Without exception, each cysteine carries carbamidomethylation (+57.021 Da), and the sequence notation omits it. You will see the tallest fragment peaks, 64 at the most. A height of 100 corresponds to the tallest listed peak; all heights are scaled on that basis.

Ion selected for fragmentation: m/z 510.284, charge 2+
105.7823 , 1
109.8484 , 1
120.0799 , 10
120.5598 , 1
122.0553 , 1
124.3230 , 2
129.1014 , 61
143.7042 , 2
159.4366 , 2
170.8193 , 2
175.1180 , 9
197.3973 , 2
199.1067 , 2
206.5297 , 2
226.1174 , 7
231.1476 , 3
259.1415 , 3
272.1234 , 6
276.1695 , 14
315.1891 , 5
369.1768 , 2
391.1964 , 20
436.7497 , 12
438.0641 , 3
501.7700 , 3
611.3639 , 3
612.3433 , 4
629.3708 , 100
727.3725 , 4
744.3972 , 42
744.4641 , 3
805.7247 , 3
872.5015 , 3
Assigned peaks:
  120.08 F immonium
  175.12 y1
  226.12 int PQ
  259.14 b2-17
  276.17 b2
  315.19 y5^2+
  391.20 b3
  436.75 y7^2+
  501.77 precursor-17^2+
  611.36 y5-18
  612.34 y5-17
  629.37 y5
  727.37 y6-17
  744.40 y6
First choice: FKDPQTKR - confident
Modified residues: none; Elemental formula: C45H74N14O13; Monoisotopic mass: 1018.5560 Da; Cleavages seen: 4 of 7; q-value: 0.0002; Protein: GTP cyclohydrolase 1 (folE, A5FHM7); Position in protein: 204-211; Protein's organism: Flavobacterium johnsoniae; Observed mass: 1018.553 Da; Residues whose order the peaks leave open: P4-K7

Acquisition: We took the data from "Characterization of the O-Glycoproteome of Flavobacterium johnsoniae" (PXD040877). The sample was sourced from Flavobacterium johnsoniae UW101. The sample: strain: UW101; extract: SDS-PAGE gel bands, trypsin digest. The sample was digested using trypsin. Data acquired on Orbitrap Fusion Lumos.